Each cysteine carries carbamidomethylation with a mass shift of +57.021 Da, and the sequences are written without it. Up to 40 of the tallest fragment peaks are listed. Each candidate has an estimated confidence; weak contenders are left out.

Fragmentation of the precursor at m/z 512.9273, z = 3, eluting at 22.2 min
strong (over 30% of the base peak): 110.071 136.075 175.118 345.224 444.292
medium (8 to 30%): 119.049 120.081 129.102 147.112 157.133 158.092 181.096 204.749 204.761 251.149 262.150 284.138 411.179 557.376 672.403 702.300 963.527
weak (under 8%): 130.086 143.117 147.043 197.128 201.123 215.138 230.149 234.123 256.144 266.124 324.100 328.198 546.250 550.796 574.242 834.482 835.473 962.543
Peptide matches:
1) YCLHQYN(deam)IVGLR: 98%
Modifications: deamidation on N7; Theoretical neutral mass: 1535.7555 Da; Precursor mass error: +3.0 ppm; Matched intensity: 67%; Bond coverage: 9 of 11; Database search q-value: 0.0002; Protein's organism: Mus musculus; Measured neutral mass: 1535.760 Da; Residues the ladder does not order: Y1-C2, G10-L11
Matched peaks: immonium H 110.071, immonium Y 136.075, y1-NH3 158.092, y1 175.118, int. LH 251.149, int. HQ 266.124, b2 324.100, y3-NH3 328.198, y3 345.224, int. CLH 411.179, y4 444.292, a4 546.250, y9 2+ 550.796, y5 557.376, b4 574.242, y6 672.403, b5 702.300, y7 835.473, y8 963.527

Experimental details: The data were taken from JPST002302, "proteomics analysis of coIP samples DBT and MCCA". Organism: Mus musculus. Experimental condition: genotype: wild type; treatment: anti-MCCA antibody pull-down. The peptides result from digestion with trypsin. MS instrument: Q Exactive | fragmentation: HCD.